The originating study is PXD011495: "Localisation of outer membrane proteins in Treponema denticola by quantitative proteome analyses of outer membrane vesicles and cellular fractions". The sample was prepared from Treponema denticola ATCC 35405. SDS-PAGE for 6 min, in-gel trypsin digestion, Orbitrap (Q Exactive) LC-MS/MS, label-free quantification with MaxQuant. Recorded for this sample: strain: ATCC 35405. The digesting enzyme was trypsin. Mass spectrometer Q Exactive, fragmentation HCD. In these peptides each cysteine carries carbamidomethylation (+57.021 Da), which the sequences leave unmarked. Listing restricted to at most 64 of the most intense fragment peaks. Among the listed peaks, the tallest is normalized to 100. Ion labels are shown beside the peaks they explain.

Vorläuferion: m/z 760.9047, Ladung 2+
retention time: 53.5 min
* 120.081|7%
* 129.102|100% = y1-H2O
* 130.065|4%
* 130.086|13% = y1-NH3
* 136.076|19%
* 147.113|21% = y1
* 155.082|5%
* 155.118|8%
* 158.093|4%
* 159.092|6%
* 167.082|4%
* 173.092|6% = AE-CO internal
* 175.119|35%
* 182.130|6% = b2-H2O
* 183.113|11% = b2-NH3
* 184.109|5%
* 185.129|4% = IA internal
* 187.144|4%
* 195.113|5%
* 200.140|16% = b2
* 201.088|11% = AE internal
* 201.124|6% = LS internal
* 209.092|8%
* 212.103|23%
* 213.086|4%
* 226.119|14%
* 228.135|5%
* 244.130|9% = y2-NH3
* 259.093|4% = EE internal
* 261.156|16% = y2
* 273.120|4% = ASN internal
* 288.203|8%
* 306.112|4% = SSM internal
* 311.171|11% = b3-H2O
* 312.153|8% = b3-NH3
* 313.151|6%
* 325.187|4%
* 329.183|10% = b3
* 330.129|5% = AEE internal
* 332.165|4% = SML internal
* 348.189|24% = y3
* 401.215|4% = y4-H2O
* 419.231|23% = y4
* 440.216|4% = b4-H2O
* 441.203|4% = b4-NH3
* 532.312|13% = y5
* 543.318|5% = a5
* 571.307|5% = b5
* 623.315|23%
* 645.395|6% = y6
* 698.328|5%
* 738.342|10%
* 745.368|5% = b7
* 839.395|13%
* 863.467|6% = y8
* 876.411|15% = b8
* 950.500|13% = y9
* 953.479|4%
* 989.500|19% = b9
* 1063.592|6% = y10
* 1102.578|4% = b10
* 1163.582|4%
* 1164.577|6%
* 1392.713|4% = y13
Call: KAEELSSMLIASNK
ID confidence: 0.99
PTMs: none | Elemental formula: C64H113N17O23S | Mass error: +2.1 ppm | Intensity explained: 64% | Cleavages seen: 13 of 13 | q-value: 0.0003 | Protein's organism: Treponema denticola | Neutral mass: 1519.795 Da